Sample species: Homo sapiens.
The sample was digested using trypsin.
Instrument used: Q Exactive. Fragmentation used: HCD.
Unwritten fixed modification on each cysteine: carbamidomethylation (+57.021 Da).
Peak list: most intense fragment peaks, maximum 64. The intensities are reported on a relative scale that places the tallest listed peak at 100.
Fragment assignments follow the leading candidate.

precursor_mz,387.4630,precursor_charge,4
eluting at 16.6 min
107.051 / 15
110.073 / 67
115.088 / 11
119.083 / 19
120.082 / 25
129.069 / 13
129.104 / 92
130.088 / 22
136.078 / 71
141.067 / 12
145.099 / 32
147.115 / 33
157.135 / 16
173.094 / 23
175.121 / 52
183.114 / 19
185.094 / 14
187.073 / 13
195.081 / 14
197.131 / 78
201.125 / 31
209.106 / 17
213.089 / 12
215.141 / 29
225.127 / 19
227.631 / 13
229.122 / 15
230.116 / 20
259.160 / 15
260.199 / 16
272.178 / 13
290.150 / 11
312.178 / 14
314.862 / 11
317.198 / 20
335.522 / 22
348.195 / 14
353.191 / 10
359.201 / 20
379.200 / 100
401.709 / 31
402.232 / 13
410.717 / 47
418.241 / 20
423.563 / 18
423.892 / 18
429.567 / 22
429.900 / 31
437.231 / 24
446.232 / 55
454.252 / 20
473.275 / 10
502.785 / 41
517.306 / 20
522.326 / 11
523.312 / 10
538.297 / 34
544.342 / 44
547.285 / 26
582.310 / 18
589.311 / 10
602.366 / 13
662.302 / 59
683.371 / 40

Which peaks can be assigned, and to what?
m/z 175.12: y1 +R
m/z 317.20: y3 +AA
m/z 454.25: y4 +H
m/z 227.63: y4²⁺
m/z 582.31: y5 +Q
m/z 683.37: y6 +T
m/z 410.72: y7²⁺ +H
m/z 446.23: y8²⁺ +A
m/z 502.79: y9²⁺ +L
m/z 335.52: y9³⁺
m/z 538.30: y10²⁺ +A
m/z 359.20: y10³⁺
m/z 473.28: y13³⁺ +LQT
m/z 547.29: b10²⁺
m/z 437.23: y4-NH3
m/z 401.71: y7-H2O²⁺
m/z 225.13: b2-H2O
m/z 353.19: b3-H2O
m/z 215.14: a2
m/z 110.07: imm H

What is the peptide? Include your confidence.
ELQTALAHTQHAAR
ID confidence: near certain, 99%
Lower-ranked matches: n/a

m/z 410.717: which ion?
m/z 410.717: y7²⁺, the last 7 residues (HTQHAAR), charge 2+.